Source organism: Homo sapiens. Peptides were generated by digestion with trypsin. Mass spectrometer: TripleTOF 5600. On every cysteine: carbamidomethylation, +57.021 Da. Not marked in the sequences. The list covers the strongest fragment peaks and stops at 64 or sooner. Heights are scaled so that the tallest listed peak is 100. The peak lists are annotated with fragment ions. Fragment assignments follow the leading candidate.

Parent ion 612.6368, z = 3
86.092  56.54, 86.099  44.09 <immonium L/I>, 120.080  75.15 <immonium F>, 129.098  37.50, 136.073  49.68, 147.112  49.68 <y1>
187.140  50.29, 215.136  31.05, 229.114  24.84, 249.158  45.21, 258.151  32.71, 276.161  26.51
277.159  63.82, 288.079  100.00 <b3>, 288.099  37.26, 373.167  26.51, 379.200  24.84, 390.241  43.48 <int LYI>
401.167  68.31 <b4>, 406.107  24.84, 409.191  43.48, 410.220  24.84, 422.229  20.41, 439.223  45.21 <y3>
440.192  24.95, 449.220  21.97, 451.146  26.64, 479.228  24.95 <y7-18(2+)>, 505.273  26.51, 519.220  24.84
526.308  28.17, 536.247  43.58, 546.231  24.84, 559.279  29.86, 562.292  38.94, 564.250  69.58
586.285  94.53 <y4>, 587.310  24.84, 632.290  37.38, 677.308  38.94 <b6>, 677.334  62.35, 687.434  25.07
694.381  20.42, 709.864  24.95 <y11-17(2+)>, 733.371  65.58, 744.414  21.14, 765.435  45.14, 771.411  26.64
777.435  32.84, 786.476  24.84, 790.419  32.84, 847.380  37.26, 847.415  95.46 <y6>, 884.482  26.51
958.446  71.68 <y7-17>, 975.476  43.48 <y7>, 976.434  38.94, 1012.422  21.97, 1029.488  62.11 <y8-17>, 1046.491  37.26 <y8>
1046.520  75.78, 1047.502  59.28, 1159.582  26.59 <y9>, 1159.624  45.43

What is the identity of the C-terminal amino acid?
Lysine, symbol K.

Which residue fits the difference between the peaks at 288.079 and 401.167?
Subtraction gives 113.088, which matches the residue mass of leucine or isoleucine (L/I) (113.084).

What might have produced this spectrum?
DGDLYILAQNFFYEK (high)

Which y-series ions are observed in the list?
y1, y3, y4, y6, y7, y8 and y9.

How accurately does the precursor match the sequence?
Since the calculated m/z is 612.6332, the error works out to +5.9 ppm.

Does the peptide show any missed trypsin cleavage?
Count: 0.

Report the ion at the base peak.
m/z 288.079 is b3: the first 3 residues (DGD), charge 1+.